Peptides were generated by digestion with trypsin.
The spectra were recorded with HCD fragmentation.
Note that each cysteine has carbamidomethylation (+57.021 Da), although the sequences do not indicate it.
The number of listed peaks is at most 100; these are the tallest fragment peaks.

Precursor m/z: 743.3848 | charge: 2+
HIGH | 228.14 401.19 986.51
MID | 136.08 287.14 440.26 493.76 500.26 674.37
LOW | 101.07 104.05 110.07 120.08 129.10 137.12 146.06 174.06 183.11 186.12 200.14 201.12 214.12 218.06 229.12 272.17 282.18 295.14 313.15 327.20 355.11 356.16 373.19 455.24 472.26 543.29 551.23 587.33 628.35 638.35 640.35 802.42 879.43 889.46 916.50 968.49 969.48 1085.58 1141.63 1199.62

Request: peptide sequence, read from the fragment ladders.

For the precursor at m/z 743.3848 in charge state 2+, the neutral mass is 1484.755 Da.

y series | from C-terminus | start H2O + H+ (19.018):
y2 272.17: +253.15 = a gap consistent with P + R
y4 440.26: +168.09 = a gap consistent with A + P
y5 587.33: +147.07 = F
y6 674.37: +87.04 = S
y7 802.42: +128.05 = Q
y8 889.46: +87.04 = S
y9 986.51: +97.05 = P
y10 1085.58: +99.07 = V
y11 1199.62: +114.04 = N
Mass difference, last y ion to MH+: 286.14 = a gap, left open

The b-ion series, read from the N-terminus, with a start of 1.007 (one proton):
b1 174.06: +173.05 = M with the terminal +42.01
b2 287.14: +113.08 = L/I
b3 401.19: +114.05 = N
b4 500.26: +99.07 = V

That gives (ac)-MLNVPSQSF[168.09][253.15]; these steps do not settle the rest. L is written for L/I.

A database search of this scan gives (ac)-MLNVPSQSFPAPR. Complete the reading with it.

168.09 = PA (calculated 168.090)
253.15 = PR (calculated 253.154)
Calculated mass 1484.745 Da; observed 1484.755 Da.

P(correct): 99%
Assigned peaks: 101.07 imm. Q | 104.05 imm. M | 120.08 imm. F | 146.06 a(1) | 174.06 b(1) | 186.12 internal NV-CO | 200.14 internal LN-CO | 214.12 internal NV | 228.14 internal LN | 272.17 y(2) | 287.14 b(2) | 295.14 internal PSQ-H2O | 313.15 internal PSQ | 327.20 internal LNV | 373.19 a(3) | 401.19 b(3) | 440.26 y(4) | 472.26 a(4) | 493.76 y(9)^2 | 500.26 b(4) | 543.29 y(10)^2 | 587.33 y(5) | 674.37 y(6) | 802.42 y(7) | 889.46 y(8) | 968.49 y(9)-H2O | 969.48 y(9)-NH3 | 986.51 y(9) | 1085.58 y(10) | 1199.62 y(11)